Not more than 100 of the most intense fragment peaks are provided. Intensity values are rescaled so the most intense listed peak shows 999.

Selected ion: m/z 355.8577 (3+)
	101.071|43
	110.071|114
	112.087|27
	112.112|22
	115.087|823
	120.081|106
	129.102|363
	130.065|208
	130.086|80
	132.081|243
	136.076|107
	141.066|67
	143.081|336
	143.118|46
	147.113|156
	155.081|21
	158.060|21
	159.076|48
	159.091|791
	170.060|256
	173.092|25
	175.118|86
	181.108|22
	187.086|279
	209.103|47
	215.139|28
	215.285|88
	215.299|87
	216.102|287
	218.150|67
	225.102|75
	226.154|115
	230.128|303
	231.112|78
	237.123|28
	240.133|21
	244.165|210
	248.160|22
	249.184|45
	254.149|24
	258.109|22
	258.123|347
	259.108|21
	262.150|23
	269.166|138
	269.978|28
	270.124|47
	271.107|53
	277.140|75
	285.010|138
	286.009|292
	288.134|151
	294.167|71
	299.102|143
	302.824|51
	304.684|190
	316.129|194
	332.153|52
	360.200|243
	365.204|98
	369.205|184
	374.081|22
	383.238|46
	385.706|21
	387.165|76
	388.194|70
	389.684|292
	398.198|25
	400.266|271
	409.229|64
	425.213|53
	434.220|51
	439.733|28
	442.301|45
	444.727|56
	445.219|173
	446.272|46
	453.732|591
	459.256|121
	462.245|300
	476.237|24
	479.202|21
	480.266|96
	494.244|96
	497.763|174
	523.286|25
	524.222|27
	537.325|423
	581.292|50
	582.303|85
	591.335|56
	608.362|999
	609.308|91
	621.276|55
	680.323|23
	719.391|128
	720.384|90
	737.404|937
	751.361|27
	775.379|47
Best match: AAWEAHRPK (confidence 0.99)
Chemical formula: C48H72N16O12; Bond coverage: 8 of 8; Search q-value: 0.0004
Peak assignments:
  147.113 y(1)
  244.165 y(2)
  400.266 y(3)
  537.325 y(4)
  269.166 y(4)++
  608.362 y(5)
  304.684 y(5)++
  737.404 y(6)
  369.205 y(6)++
  462.245 y(7)++
  497.763 y(8)++
  143.081 b(2)
  129.102 y(1)-H2O
  130.086 y(1)-NH3
  226.154 y(2)-H2O
  383.238 y(3)-NH3
  591.335 y(5)-NH3
  719.391 y(6)-H2O
  720.384 y(6)-NH3
  360.200 y(6)-H2O++
  453.732 y(7)-NH3++
  115.087 a(2)
  181.108 int(AH-CO)
  209.103 int(AH)
  230.128 int(AW-CO)
  258.123 int(AW)
  288.134 int(WE-CO)
  294.167 int(HR)
  316.129 int(WE)
  365.204 int(AHR)
  387.165 int(AWE)
  494.244 int(EAHR)
  524.222 int(WEAH)
  110.071 Imm-H
  112.087 Imm-R-NH3
  159.091 Imm-W

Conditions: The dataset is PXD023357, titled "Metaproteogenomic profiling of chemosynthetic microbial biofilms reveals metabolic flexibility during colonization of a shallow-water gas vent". The protease here was trypsin.